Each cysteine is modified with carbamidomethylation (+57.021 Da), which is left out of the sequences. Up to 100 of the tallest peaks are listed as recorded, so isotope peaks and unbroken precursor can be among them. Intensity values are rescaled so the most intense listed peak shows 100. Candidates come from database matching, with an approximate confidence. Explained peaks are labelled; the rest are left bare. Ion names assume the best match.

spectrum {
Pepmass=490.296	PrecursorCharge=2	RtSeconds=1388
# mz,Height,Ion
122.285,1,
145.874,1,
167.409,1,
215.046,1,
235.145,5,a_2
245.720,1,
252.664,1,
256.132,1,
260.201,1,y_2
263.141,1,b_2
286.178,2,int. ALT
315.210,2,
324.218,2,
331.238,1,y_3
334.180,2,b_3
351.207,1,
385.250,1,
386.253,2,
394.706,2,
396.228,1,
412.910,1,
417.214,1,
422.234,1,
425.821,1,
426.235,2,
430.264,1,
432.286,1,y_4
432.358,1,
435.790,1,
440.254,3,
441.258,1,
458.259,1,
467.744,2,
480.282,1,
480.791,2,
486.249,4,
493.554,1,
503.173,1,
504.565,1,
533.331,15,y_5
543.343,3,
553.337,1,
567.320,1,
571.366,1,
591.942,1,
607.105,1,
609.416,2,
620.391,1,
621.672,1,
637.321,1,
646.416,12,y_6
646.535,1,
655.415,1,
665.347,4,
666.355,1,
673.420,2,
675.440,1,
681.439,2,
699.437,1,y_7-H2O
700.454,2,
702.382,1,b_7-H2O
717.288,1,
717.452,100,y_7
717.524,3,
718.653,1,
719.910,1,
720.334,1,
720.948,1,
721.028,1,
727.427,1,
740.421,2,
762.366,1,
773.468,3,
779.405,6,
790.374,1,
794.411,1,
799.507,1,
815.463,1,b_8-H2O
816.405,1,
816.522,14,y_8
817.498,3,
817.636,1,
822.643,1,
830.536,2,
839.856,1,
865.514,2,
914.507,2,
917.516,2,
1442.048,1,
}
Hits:
1. YVALTTALK: confident
PTMs: none
Calculated monoisotopic mass: 978.5750 Da
Intensity explained: 62%
Residues the ladder does not order: L8-K9

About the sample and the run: Sample species: Phytophthora nicotianae. Recorded for this sample: material: zoospore flagella membrane fraction; time: zoospore stage; medium: V8 liquid medium, then 2% water agar for 7 days, zoospores released in water; extract: membrane-enriched (Mem-PER), SDS-PAGE gel band in-gel tryptic digest. Proteins were proteolysed with trypsin. Instrument for these spectra: timsTOF Pro.